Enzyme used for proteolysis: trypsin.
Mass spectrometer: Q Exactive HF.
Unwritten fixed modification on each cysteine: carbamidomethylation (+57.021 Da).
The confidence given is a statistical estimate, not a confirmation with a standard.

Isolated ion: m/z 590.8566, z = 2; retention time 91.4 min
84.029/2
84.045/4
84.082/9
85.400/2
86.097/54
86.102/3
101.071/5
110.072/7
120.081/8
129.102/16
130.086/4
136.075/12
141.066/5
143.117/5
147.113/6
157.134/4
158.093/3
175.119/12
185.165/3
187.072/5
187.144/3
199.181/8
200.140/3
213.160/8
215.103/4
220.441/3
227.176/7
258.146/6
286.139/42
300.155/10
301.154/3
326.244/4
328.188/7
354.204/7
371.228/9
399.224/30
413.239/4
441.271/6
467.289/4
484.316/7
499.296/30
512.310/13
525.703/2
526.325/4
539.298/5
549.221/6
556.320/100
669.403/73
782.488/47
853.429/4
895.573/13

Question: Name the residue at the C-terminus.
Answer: Residue: arginine (R).

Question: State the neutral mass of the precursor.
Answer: The expression (m/z − 1.00728) × 2 evaluates to 1179.699 Da.

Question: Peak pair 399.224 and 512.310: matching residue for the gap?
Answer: Observed difference: 113.086. Matching residue: leucine or isoleucine (L/I). Residue mass: 113.084.

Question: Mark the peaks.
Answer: y1 +R (175.119); y4 +PQV (499.296); y5 +G (556.320); y6 +L (669.403); y7 +L (782.488); y8 +L (895.573); b2 +AD (187.072); b3 +V (286.139); b4 +L (399.224); b5 +L (512.310); y1-NH3 (158.093); y5-NH3 (539.298); a3 (258.146); a4 (371.228); a5 (484.316); int VL-CO (185.165); int LL-CO (199.181); int VL (213.160); int DV (215.103); int LL (227.176); int VLL (326.244); int DVL (328.188); int DVLL (441.271); immonium Q-NH3 (84.045); immonium L/I (86.097); immonium Q (101.071)

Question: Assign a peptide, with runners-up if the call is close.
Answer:
#1 ADVLLLGPQVR (0.99)

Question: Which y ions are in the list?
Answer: y1, y4, y5, y6, y7 and y8.

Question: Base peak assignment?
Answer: It is y5 at m/z 556.320: the last 5 residues (GPQVR), charge 1+.